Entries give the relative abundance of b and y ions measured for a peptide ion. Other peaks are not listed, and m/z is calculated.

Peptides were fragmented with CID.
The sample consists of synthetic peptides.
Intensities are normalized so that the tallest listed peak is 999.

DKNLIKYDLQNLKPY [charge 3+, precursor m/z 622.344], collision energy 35
244.129/60 (b2)
260.660/10 (y4++)
279.134/699 (y2)
356.721/60 (b6++)
358.172/50 (b3)
381.711/20 (y6++)
407.229/150 (y3)
438.253/70 (y7++)
471.256/80 (b4)
495.766/110 (y8++)
520.313/160 (y4)
552.308/80 (b9++)
577.298/60 (y9++)
584.340/869 (b5)
616.338/20 (b10++)
634.356/150 (y5)
641.346/180 (y10++)
673.359/120 (b11++)
697.888/340 (y11++)
712.435/80 (b6)
729.901/290 (b12++)
754.430/320 (y12++)
762.414/140 (y6)
793.949/669 (b13++)
811.451/999 (y13++)
842.475/30 (b14++)
875.499/340 (y7)
990.525/110 (y8)
1103.609/50 (b9)
1153.589/60 (y9)
1231.668/30 (b10)
1281.684/10 (y10)
1345.711/30 (b11)
1458.795/20 (b12)

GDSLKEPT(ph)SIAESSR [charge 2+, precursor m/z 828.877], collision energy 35
260.088/30 (b3)
262.151/10 (y2)
349.183/190 (y3)
364.185/20 (b7++)
373.172/190 (b4)
454.692/20 (b8++)
478.226/90 (y4)
498.208/40 (b9++)
501.267/160 (b5)
514.226/30 (y9++)
549.263/340 (y5)
578.748/10 (y10++)
590.268/40 (b11++)
630.309/999 (b6)
642.795/330 (y11++)
654.790/30 (b12++)
662.347/120 (y6)
698.306/80 (b13++)
699.337/90 (y12++)
727.362/90 (b7)
741.822/40 (b14++)
742.853/919 (y13++)
749.379/589 (y7)
800.367/200 (y14++)
908.376/30 (b8)
930.393/390 (y8)
995.408/30 (b9)
1027.446/839 (y9)
1108.492/60 (b10)
1156.488/130 (y10)
1179.529/40 (b11)
1284.583/90 (y11)
1308.572/110 (b12)
1395.604/20 (b13)
1482.636/20 (b14)

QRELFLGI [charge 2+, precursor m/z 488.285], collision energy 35
189.123/529 (y2)
285.167/40 (b2)
302.207/280 (y3)
337.685/30 (b5++)
394.227/180 (b6++)
414.210/180 (b3)
422.737/719 (b7++)
424.255/10 (y7++)
449.276/200 (y4)
527.294/230 (b4)
562.360/10 (y5)
674.362/440 (b5)
691.403/40 (y6)
787.446/999 (b6)
844.468/420 (b7)

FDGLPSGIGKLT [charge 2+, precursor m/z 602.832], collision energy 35
233.150/30 (y2)
263.103/60 (b2)
320.124/200 (b3)
361.245/10 (y3)
386.732/140 (y8++)
418.266/100 (y4)
433.208/170 (b4)
443.274/10 (y9++)
471.785/20 (y10++)
486.761/40 (b10++)
529.298/140 (y11++)
530.261/60 (b5)
531.350/40 (y5)
543.303/190 (b11++)
588.372/100 (y6)
617.293/20 (b6)
674.314/20 (b7)
675.404/30 (y7)
772.456/999 (y8)
787.398/210 (b8)
844.420/150 (b9)
885.540/20 (y9)
942.562/80 (y10)
972.515/80 (b10)
1057.589/10 (y11)
1085.599/50 (b11)

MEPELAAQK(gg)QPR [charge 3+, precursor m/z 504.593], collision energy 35
261.090/160 (b2)
272.172/30 (y2)
400.230/20 (y3)
421.236/30 (y6++)
456.754/20 (y7++)
487.186/60 (b4)
513.296/10 (y8++)
577.817/10 (y9++)
620.803/10 (b10++)
626.344/999 (y10++)
642.368/40 (y4)
669.330/30 (b11++)
671.307/20 (b6)
690.865/60 (y11++)

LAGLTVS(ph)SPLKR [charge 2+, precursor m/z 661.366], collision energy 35
242.150/140 (b3)
303.214/130 (y2)
355.234/110 (b4)
384.194/20 (y6++)
416.298/80 (y3)
456.282/230 (b5)
484.252/280 (y8++)
513.351/709 (y4)
540.794/120 (y9++)
555.350/200 (b6)
569.305/999 (y10++)
574.310/60 (b11++)
600.383/60 (y5)
604.824/539 (y11++)
767.381/390 (y6)
809.380/20 (b8)
866.450/360 (y7)
906.433/50 (b9)
967.497/529 (y8)
1019.517/40 (b10)
1080.581/30 (y9)
1137.603/40 (y10)
1147.612/180 (b11)

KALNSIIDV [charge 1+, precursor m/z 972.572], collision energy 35
313.223/30 (b3)
427.266/30 (b4)
514.298/50 (b5)
546.313/10 (y5)
627.382/450 (b6)
660.356/30 (y6)
740.466/739 (b7)
773.440/50 (y7)
855.493/999 (b8)

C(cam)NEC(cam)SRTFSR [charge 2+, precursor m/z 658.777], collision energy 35
275.081/222 (b2)
377.204/333 (y6++)
404.123/777 (b3)
409.219/222 (y3)
454.671/111 (b7++)
457.219/999 (y7++)
510.267/444 (y4)
521.740/444 (y8++)
528.205/333 (b8++)
564.154/222 (b4)
578.762/333 (y9++)
807.287/333 (b6)
908.335/111 (b7)
913.431/222 (y7)
1055.403/222 (b8)
1142.435/333 (b9)

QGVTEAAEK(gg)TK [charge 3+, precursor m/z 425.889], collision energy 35
147.113/80 (y1)
186.087/20 (b2)
245.653/70 (y3++)
248.160/509 (y2)
285.156/260 (b3)
310.174/230 (y4++)
345.693/909 (y5++)
381.211/739 (y6++)
386.203/90 (b4)
445.733/290 (y7++)
490.298/869 (y3)
496.256/649 (y8++)
515.246/490 (b5)
545.791/160 (y9++)
565.278/70 (b10++)
574.301/80 (y10++)
586.283/460 (b6)
619.341/999 (y4)
657.320/140 (b7)
690.378/320 (y5)
761.415/100 (y6)
786.363/70 (b8)
890.458/10 (y7)

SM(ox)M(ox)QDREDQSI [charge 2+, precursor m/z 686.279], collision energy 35
235.075/29 (b2)
347.193/57 (y3)
382.110/71 (b3)
462.219/29 (y4)
495.728/14 (y8++)
510.169/71 (b4)
513.187/185 (b8++)
569.246/43 (y9++)
577.216/742 (b9++)
591.262/143 (y5)
620.732/999 (b10++)
625.196/86 (b5)
642.763/328 (y10++)
747.363/29 (y6)
781.297/86 (b6)
862.390/114 (y7)
910.339/100 (b7)
990.449/57 (y8)
1025.366/243 (b8)
1137.484/143 (y9)
1153.425/185 (b9)
1240.457/43 (b10)

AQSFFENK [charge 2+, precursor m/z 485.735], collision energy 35
147.113/23 (y1)
200.103/11 (b2)
261.156/159 (y2)
269.137/11 (y4++)
287.135/182 (b3)
390.198/193 (y3)
434.203/250 (b4)
450.217/11 (y7++)
537.267/431 (y4)
581.272/193 (b5)
684.335/999 (y5)
710.314/102 (b6)
824.357/57 (b7)

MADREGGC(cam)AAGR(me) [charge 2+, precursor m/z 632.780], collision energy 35
189.135/40 (y1)
246.156/20 (y2)
317.193/30 (y3)
318.112/20 (b3)
359.153/30 (b7++)
388.230/30 (y4)
396.177/10 (y8++)
439.168/30 (b8++)
474.213/999 (b4)
510.205/60 (b10++)
531.741/180 (y10++)
538.716/30 (b11++)
548.261/30 (y5)
567.259/90 (y11++)
603.255/140 (b5)
605.282/180 (y6)
660.277/20 (b6)
662.304/440 (y7)
717.298/30 (b7)
791.346/190 (y8)
877.329/20 (b8)
948.366/50 (b9)
1019.403/120 (b10)
1076.425/210 (b11)

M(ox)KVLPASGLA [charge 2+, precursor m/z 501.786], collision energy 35
203.139/20 (y2)
260.160/20 (y3)
276.138/20 (b2)
347.193/30 (y4)
375.206/30 (b3)
400.720/210 (b8++)
457.262/999 (b9++)
488.290/370 (b4)
515.282/350 (y6)
628.366/30 (y7)
656.380/50 (b6)
727.435/20 (y8)
743.412/50 (b7)
800.433/400 (b8)

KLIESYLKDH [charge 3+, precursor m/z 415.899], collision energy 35
136.055/100 (y2++)
156.077/125 (y1)
242.186/25 (b2)
242.660/50 (b4++)
256.645/100 (y4++)
271.104/100 (y2)
338.177/150 (y5++)
381.693/699 (y6++)
399.199/300 (y3)
446.214/125 (y7++)
484.313/100 (b4)
502.756/649 (y8++)
512.283/325 (y4)
545.811/100 (b9++)
559.298/999 (y9++)
571.345/75 (b5)
675.346/50 (y5)
734.408/75 (b6)
762.378/100 (y6)
891.421/100 (y7)